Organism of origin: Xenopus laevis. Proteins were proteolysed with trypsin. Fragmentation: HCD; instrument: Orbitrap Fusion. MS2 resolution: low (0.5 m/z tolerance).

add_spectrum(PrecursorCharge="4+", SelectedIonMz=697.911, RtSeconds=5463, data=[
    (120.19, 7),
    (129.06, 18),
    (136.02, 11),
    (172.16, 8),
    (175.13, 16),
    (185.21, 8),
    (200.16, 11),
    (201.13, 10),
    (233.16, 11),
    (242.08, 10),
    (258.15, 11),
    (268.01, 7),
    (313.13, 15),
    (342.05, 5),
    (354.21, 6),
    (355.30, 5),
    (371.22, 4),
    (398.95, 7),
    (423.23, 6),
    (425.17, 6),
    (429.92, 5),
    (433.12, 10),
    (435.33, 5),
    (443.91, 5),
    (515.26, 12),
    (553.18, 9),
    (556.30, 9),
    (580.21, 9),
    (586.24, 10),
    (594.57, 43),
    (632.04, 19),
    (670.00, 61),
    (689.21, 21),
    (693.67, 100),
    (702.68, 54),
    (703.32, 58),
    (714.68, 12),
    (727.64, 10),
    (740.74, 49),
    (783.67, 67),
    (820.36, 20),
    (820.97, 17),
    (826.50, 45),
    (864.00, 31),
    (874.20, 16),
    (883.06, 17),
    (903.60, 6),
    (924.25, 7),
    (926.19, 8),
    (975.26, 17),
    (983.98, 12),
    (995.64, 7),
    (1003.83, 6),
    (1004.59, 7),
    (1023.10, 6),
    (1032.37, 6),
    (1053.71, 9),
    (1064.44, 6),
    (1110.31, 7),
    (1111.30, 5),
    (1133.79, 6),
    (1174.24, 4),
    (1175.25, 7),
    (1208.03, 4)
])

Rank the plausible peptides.
QALQEIVILPSIRPELFTGLRAPAR
Chance of being right: 90%

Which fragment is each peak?
y1 175.13
y16+++ 594.57
y18+++ 670.00
y21+++ 783.67
y22+++ 826.50
y23+++ 864.00
b2 200.16
b3 313.13
b4-H2O 423.23
a2 or y3++ 172.16
y20+++ or y7 740.74
y19++ or b19++ 1053.71
p-H2O++++ 693.67
immonium F 120.19